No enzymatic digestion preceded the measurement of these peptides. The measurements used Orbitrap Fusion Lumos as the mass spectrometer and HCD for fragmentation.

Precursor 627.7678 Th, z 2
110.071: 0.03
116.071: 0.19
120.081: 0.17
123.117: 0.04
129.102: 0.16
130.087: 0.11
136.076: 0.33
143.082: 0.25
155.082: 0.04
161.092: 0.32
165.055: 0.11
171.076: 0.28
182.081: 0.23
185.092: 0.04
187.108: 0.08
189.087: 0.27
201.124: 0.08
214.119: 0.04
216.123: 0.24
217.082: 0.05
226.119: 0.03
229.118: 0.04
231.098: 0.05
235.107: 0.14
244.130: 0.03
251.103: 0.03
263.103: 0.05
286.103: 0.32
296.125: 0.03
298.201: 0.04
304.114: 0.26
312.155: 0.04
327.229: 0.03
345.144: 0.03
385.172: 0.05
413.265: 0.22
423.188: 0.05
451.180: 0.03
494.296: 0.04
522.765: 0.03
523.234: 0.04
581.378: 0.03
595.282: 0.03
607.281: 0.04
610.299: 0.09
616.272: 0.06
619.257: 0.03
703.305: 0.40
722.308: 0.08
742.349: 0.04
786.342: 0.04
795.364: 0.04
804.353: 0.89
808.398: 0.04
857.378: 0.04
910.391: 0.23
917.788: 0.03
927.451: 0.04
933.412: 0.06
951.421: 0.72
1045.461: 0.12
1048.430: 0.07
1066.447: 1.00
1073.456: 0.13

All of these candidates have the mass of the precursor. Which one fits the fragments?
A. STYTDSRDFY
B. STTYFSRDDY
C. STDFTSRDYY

Option C: STDFTSRDYY.

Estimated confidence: almost certain
Fragment matches: 1066.447 -> y8, 804.353 -> y6, 951.421 -> y7, 703.305 -> y5, 136.076 -> imm. Y, 161.092 -> a2, 286.103 -> b3-H2O, 171.076 -> b2-H2O, 189.087 -> b2, 304.114 -> b3, 910.391 -> b8, 182.081 -> y1, 120.081 -> imm. F, 235.107 -> DF-CO internal, 1073.456 -> b9, 1045.461 -> a9, 1048.430 -> y8-H2O, 616.272 -> y4, 933.412 -> y7-H2O, 217.082 -> TD internal, 423.188 -> a4, 263.103 -> DF internal, 786.342 -> y6-H2O, 795.364 -> b7, 345.144 -> y2, 451.180 -> b4, 619.257 -> parent-NH3^2